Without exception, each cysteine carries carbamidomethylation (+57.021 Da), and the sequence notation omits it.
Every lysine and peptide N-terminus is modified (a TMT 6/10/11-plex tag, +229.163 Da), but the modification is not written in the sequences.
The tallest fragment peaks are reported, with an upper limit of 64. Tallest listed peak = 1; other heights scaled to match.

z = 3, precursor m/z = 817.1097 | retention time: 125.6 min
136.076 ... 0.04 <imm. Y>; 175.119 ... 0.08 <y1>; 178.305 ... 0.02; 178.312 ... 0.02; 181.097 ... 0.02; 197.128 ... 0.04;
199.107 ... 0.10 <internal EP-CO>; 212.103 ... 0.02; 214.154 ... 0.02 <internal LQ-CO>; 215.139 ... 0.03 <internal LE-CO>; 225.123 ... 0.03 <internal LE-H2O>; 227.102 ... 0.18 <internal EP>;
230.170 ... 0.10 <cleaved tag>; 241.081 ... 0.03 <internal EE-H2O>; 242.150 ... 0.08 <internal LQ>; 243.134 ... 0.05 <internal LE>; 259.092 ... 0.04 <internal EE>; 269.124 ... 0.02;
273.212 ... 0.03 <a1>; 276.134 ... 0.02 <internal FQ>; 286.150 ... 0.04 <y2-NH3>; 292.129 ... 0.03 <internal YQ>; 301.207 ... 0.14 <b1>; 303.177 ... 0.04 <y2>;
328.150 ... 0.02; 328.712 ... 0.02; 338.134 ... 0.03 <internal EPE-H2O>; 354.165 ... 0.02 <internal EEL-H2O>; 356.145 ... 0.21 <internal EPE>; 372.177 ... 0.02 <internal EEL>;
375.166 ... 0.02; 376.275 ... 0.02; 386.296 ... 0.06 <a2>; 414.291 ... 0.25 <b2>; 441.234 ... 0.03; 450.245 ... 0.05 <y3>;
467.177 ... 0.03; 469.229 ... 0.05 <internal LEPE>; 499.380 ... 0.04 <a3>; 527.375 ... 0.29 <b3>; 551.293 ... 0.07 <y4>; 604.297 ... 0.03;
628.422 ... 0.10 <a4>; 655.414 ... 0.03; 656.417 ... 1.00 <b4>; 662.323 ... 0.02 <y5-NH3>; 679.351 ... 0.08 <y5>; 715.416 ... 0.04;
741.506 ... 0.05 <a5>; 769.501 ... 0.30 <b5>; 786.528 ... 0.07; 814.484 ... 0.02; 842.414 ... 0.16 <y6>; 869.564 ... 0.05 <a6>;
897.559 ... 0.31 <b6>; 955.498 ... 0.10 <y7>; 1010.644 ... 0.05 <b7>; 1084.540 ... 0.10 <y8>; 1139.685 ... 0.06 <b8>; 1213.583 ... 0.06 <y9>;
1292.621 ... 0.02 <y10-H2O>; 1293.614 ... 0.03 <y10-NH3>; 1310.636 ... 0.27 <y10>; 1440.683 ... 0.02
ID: ALLELQLEPEELYQTFQR
Confidence: tentative
Other contenders: ALLELQLEPEEIYQTFQR - tentative
Leucine and isoleucine cannot be told apart here.

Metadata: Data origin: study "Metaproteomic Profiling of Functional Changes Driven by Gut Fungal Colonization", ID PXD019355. The sample is from Mus musculus. Enzyme: trypsin. Mass spectrometer: Orbitrap Fusion Lumos. Fragmentation method: HCD.